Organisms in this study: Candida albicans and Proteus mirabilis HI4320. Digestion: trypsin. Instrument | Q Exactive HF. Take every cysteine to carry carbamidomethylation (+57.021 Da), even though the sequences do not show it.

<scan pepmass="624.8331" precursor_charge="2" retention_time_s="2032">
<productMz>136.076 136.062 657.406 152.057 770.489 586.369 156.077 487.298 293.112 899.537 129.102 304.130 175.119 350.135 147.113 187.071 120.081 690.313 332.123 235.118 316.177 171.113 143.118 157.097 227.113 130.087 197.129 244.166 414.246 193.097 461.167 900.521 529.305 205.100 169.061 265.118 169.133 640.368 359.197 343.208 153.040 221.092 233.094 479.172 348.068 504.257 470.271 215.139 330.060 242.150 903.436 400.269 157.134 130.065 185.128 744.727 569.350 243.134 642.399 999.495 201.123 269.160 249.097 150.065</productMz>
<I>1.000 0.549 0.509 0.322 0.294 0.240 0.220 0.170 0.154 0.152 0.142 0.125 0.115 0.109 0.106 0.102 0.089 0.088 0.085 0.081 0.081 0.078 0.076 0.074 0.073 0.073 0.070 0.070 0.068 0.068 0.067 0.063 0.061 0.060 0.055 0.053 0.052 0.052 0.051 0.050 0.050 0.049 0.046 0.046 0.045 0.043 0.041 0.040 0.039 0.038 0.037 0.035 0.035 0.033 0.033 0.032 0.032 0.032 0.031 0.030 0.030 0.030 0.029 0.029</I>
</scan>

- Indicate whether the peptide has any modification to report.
  No.

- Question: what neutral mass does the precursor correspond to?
  A neutral mass of 1247.652 Da follows from (m/z − 1.00728) × 2.

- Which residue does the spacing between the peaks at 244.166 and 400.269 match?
  gap=156.103; residue=arginine (R); residue mass=156.101

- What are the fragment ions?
  147.113: y1 +K | 244.166: y2 +P | 400.269: y3 +R | 487.298: y4 +S | 586.369: y5 +V | 657.406: y6 +A | 770.489: y7 +L | 899.537: y8 +E | 187.071: b2 +EG | 350.135: b3 +Y | 479.172: b4 +E | 129.102: y1-H2O | 130.087: y1-NH3 | 470.271: y4-NH3 | 169.061: b2-H2O | 332.123: b3-H2O | 461.167: b4-H2O | 143.118: int AV-CO | 157.134: int LA-CO | 171.113: int AV | 185.128: int LA | 193.097: int GY-CO | 215.139: int EL-CO | 221.092: int GY | 243.134: int EL | 265.118: int YE-CO | 293.112: int YE | 343.208: int VSR | 414.246: int AVSR | 136.076: Imm-Y

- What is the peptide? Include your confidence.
  EGYELAVSRPK
Match probability: 99%
Runners-up: none found

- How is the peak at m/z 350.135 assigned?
  You are looking at b3 at m/z 350.135, which corresponds to the first 3 residues (EGY), charge 1+.

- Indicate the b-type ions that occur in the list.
  b2, b3 and b4.